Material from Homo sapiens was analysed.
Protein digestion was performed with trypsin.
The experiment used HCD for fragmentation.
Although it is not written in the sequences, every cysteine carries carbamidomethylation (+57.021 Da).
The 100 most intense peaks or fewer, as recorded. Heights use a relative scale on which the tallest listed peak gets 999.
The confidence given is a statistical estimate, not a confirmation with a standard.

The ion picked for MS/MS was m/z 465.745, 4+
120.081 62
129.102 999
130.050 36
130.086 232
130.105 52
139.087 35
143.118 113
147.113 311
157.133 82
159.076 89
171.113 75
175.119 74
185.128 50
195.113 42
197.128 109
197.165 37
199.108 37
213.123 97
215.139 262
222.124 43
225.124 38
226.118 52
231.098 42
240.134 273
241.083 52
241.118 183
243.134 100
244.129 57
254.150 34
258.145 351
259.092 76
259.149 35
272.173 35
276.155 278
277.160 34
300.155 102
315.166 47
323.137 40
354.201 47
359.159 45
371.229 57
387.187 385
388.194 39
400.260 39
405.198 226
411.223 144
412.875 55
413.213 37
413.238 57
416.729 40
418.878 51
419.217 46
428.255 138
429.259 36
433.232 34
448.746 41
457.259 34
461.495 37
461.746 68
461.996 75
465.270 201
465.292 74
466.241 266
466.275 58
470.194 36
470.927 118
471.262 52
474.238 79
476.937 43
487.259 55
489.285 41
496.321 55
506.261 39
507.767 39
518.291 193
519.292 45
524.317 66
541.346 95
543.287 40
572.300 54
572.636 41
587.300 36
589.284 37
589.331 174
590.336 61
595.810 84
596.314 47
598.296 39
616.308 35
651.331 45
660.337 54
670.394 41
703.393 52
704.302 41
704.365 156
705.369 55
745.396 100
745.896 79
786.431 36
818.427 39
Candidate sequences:
1) KELGLEKDDKDAIEEK, 99%
PTMs: none | Formula: C79H134N20O31 | Calculated monoisotopic mass: 1858.9524 Da | Intensity explained: 60% | Protein: Lon protease homolog, mitochondrial (LONP1, P36776) | Position in protein: 405-420 | Taxon: Homo sapiens | Measured neutral mass: 1858.951 Da | Residues the ladder does not order: K1-E2, K7-D8
Fragment ions: y1-H2O 129.102, y3-H2O 387.187, b2 258.145, y1 147.113, y2 276.155, b2-H2O 240.134, y1-NH3 130.086, y3 405.198, y4 518.291, b2-NH3 241.118, y5 589.331, y6 704.365, b4-NH3 411.223, b4 428.255, b5 541.346, y10++ 595.810, y8++ 474.238, precursor-NH3++++ iso2 461.996, precursor-NH3++++ iso1 461.746, b5-NH3 524.317, y5 iso1 590.336, b3 371.229, internal KDDK 487.259, y6 iso1 705.369, y11++ 660.337, y5-NH3 572.300, y1-H2O iso1 130.105, y10++ iso1 596.314, b3-NH3 354.201, internal KDD 359.159, y4 iso1 519.292, y11-H2O++ 651.331, b6 670.394, b8-NH3++ 448.746, y7++ 416.729, y3-H2O iso1 388.194, b9-NH3++ 506.261, a4 400.260, precursor-NH3++++ 461.495, y10-NH3++ 587.300, b4 iso1 429.259, b2 iso1 259.149, b8++ 457.259, y2 iso1 277.160